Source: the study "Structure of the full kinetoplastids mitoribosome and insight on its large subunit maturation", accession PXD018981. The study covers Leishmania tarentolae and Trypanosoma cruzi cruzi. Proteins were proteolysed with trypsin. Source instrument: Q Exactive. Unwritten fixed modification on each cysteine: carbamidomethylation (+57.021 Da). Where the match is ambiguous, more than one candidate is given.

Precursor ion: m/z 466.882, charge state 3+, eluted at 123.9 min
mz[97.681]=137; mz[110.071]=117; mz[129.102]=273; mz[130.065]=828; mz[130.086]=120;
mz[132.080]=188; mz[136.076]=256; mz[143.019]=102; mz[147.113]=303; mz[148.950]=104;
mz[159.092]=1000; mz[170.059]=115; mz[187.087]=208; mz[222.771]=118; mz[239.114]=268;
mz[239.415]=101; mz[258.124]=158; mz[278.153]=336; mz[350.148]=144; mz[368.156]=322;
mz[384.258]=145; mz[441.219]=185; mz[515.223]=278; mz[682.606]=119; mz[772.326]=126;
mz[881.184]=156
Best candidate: THEFWAWYMK (0.99)
Monoisotopic mass: 1397.6227 Da
Share of listed intensity explained: 61%
Protein: Uncharacterized protein (LtaPh_2807600, A0A640KKH6)
Position in protein: 145-154
Observed mass: 1397.624 Da
Order not fixed by the main ion series: T1-H2, W5-W7
Fragment matches:
mz[97.681]=137 [n/a]; mz[110.071]=117 [H immonium]; mz[129.102]=273 [y1-H2O]; mz[130.065]=828 [n/a]; mz[130.086]=120 [y1-NH3];
mz[132.080]=188 [n/a]; mz[136.076]=256 [Y immonium]; mz[143.019]=102 [n/a]; mz[147.113]=303 [y1]; mz[148.950]=104 [n/a];
mz[159.092]=1000 [W immonium]; mz[170.059]=115 [n/a]; mz[187.087]=208 [n/a]; mz[222.771]=118 [n/a]; mz[239.114]=268 [b2];
mz[239.415]=101 [n/a]; mz[258.124]=158 [WA internal]; mz[278.153]=336 [y2]; mz[350.148]=144 [b3-H2O]; mz[368.156]=322 [b3];
mz[384.258]=145 [n/a]; mz[441.219]=185 [y3]; mz[515.223]=278 [b4]; mz[682.606]=119 [n/a]; mz[772.326]=126 [n/a];
mz[881.184]=156 [n/a]